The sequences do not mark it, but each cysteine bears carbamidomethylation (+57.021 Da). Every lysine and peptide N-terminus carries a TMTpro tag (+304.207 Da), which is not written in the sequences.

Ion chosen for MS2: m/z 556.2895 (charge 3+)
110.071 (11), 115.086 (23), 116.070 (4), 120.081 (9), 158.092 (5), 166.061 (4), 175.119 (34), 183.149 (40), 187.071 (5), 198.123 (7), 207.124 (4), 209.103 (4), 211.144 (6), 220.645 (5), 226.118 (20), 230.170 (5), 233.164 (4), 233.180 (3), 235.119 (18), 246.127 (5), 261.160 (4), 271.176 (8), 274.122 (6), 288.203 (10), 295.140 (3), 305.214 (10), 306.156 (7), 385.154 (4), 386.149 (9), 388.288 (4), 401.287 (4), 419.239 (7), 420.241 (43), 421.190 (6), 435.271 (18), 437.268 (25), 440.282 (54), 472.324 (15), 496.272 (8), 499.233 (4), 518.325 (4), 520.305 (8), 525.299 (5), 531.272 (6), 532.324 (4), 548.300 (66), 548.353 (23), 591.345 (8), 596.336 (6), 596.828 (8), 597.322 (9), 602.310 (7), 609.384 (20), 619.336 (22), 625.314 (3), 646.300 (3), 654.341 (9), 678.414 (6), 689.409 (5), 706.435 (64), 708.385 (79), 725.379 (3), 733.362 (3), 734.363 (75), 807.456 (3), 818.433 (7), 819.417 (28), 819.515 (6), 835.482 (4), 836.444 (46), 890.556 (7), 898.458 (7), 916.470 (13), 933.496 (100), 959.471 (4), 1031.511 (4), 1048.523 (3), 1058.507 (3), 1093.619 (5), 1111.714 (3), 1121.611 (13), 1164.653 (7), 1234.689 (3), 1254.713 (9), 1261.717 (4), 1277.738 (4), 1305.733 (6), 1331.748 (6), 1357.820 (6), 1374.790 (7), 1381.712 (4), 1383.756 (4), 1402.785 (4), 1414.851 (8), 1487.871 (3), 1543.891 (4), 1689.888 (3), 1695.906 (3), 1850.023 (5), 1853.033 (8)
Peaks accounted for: y7 at 933.496, y5 at 708.385, b4 at 734.363, b2 at 548.300, y6 at 836.444, b1 at 420.241, y1 at 175.119, y6-NH3 at 819.417, y4 at 548.353, b3 at 619.336, int PQ at 226.118, y3 at 435.271, y7-NH3 at 916.470, cleaved tag at 305.214, y2 at 288.203, int PQC at 386.149, Imm-F at 120.081, a2 at 520.305, a3 at 591.345, y2-NH3 at 271.176, b3-NH3 at 602.310, int PQ-CO at 198.123, int CLF at 421.190, b2-NH3 at 531.272, int CL at 274.122, int CL-CO at 246.127, y1-NH3 at 158.092, int AD at 187.071, b6 at 959.471, int PQCL at 499.233, int LF-CO at 233.164, int LF at 261.160, y8 at 1048.523, int PQCLF at 646.300
Putative peptide: DQADPQCLFLR
Certainty: 99%
Close rivals: -
Modified residues: only the fixed ones | Theoretical neutral mass: 1665.8469 Da | Explained intensity: 55% | Bonds covered: 10 of 10 | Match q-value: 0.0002 | Observed mass: 1665.847 Da | Stretches of unproven order: none

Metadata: Sample species: Rattus norvegicus. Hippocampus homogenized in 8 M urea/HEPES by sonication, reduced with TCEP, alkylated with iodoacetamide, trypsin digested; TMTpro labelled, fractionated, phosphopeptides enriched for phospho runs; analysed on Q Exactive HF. The sample: material: hippocampus; time: aged (70 weeks old at start); tmt mix: ethanol gavage and water gavage rats; fraction: 21. The protein sample was treated with trypsin for digestion. What were the spectra measured on? Q Exactive HF.